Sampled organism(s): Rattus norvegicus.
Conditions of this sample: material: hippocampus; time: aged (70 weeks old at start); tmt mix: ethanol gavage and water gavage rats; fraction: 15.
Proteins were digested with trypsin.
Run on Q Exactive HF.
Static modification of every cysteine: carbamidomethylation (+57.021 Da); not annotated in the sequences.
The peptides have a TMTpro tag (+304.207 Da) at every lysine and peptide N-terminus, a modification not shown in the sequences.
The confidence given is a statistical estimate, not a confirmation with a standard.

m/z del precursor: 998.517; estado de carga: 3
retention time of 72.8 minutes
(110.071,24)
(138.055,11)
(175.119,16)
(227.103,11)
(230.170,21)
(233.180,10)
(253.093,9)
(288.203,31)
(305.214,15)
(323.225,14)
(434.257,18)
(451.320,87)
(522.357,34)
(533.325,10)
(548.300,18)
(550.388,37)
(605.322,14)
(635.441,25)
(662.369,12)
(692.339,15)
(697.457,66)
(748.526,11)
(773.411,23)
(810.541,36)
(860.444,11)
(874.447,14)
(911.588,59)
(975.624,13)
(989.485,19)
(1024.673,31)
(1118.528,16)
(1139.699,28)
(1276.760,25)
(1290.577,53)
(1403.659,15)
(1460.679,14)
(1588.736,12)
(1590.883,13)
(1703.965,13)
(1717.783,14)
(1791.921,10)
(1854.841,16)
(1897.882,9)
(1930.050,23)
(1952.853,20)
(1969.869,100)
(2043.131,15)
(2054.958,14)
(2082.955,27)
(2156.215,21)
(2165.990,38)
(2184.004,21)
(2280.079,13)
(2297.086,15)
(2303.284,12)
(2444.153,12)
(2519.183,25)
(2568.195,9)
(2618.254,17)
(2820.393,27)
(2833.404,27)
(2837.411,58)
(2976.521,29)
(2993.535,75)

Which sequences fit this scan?
ENGPASEEGDLGQEHDITLFVK
Confidence: 0.99

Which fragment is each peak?
451.320 → y_1
550.388 → y_2
697.457 → y_3
810.541 → y_4
911.588 → y_5
1024.673 → y_6
1139.699 → y_7
1276.760 → y_8
1590.883 → y_11
1703.965 → y_12
434.257 → b_1
548.300 → b_2
605.322 → b_3
773.411 → b_5
860.444 → b_6
989.485 → b_7
1118.528 → b_8
1290.577 → b_10
1403.659 → b_11
1460.679 → b_12
1588.736 → b_13
1717.783 → b_14
1854.841 → b_15
1969.869 → b_16
2082.955 → b_17
2184.004 → b_18
2297.086 → b_19
2444.153 → b_20
1952.853 → b_16-NH3
2165.990 → b_18-H2O
2054.958 → a_17
2993.535 → p
253.093 → int HD
110.071 → H immonium
305.214 → tag ion

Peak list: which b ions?
b1, b2, b3, b5, b6, b7, b8, b10, b11, b12, b13, b14, b15, b16, b17, b18, b19 and b20.

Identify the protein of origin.
Chloride intracellular channel protein 6 (Clic6, Q811Q2), residues 363 to 384.

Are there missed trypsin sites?
No site was missed.

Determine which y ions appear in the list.
y1, y2, y3, y4, y5, y6, y7, y8, y11 and y12.